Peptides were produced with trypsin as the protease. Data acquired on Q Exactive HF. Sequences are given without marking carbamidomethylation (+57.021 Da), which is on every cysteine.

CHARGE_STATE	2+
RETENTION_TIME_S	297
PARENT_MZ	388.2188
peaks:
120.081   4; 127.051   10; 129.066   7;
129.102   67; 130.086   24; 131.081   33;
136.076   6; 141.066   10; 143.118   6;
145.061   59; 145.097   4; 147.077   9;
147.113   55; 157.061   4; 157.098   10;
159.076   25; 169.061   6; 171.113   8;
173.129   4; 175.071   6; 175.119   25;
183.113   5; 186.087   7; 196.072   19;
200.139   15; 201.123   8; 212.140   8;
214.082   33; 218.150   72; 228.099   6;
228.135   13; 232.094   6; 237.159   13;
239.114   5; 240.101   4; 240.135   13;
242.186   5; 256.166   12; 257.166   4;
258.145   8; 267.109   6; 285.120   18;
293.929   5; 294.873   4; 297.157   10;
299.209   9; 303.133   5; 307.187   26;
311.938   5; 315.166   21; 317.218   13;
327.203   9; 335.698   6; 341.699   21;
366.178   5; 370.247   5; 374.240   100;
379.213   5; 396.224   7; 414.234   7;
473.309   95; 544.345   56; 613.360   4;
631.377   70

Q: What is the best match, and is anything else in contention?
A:
- GSSAVGVAK (confident, 99%)

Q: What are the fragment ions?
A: b2-H2O = 127.051 | y1-H2O = 129.102 | y1-NH3 = 130.086 | SA-CO internal = 131.081 | SA-H2O internal = 141.066 | AV-CO internal = 143.118 | b2 = 145.061 | SS-CO internal = 147.077 | y1 = 147.113 | SS-H2O internal = 157.061 | VG internal = 157.098 | SA internal = 159.076 | AV internal = 171.113 | SS internal = 175.071 | y2-H2O = 200.139 | y2-NH3 = 201.123 | b3-H2O = 214.082 | y2 = 218.150 | AVG internal = 228.135 | b3 = 232.094 | y5(2+) = 237.159 | SAV-H2O internal = 240.135 | VGV internal = 256.166 | SAV internal = 258.145 | b4-H2O = 285.120 | y3-H2O = 299.209 | b4 = 303.133 | y7-H2O(2+) = 307.187 | SAVG internal = 315.166 | y3 = 317.218 | AVGV internal = 327.203 | y4 = 374.240 | p-H2O(2+) = 379.213 | y5 = 473.309 | y6 = 544.345 | y7 = 631.377

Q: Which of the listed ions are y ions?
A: y1, y2, y3, y4, y5, y6 and y7.